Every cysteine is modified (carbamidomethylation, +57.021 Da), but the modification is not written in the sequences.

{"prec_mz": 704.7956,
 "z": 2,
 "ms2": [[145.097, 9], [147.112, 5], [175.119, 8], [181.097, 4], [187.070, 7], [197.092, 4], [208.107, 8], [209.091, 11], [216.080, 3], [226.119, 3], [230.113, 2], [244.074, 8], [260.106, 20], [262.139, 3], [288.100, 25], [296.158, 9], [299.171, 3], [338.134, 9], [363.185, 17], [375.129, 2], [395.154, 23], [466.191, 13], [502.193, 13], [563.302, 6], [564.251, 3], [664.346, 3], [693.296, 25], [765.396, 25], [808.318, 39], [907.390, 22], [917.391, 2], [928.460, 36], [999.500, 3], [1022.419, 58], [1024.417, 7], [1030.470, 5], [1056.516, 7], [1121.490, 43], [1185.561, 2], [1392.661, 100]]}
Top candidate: (+26)-TCVDVDECATGR - 80% or other - 20%
Annotated peaks: [(175.119, "y1"), (230.113, "int ATG"), (260.106, "a2"), (288.100, "b2"), (375.129, "int CVD"), (502.193, "b4"), (564.251, "y5"), (693.296, "y6"), (808.318, "y7"), (907.390, "y8"), (1022.419, "y9"), (1121.490, "y10")]

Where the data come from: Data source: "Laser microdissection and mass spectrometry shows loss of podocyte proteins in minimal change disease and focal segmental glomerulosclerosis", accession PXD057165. Origin (species): Homo sapiens. The protease here was trypsin. Data acquired on Q Exactive.